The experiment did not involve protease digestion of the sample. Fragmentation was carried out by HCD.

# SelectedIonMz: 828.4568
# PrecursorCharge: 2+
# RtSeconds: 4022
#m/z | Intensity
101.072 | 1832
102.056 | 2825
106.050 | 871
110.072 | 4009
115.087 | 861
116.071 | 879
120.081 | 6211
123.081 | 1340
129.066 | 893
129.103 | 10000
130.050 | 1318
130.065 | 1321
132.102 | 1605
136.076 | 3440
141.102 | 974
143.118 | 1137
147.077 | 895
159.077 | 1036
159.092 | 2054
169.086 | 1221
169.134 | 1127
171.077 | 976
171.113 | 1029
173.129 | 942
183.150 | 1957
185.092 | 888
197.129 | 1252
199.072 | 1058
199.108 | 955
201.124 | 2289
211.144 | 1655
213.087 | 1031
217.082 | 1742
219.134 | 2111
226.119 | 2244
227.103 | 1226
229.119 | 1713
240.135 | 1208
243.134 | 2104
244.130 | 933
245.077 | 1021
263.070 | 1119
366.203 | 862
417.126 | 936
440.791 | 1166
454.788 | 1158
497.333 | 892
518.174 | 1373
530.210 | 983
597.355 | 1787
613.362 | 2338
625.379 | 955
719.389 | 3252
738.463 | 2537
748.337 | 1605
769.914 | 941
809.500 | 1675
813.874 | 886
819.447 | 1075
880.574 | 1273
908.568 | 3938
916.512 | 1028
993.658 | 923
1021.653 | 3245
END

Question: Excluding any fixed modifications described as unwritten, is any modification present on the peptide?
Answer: Yes, the peptide is modified: acetylation on the N-terminus.

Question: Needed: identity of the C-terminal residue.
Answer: V = valine.

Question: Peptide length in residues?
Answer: Peptide length = 16 residues.

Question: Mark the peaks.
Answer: imm. E at 102.056 | b2+ at 171.077 | y2-H2O+ at 201.124 | y2+ at 219.134 | int. GDED at 417.126 | b9++ at 454.788 | b12++ at 597.355 | b6+ at 625.379 | b14++ at 719.389 | b7+ at 738.463 | y7+ at 748.337 | b15++ at 769.914 | b8+ at 809.500 | parent-H2O++ at 819.447 | a9+ at 880.574 | b9+ at 908.568 | a10+ at 993.658 | b10+ at 1021.653

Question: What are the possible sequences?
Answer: [+42.0106]-AGRGKLIAVIGDEDTV (0.99)

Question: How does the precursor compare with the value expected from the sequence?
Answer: The mass error is +6.1 ppm, as the calculated m/z is 828.4518.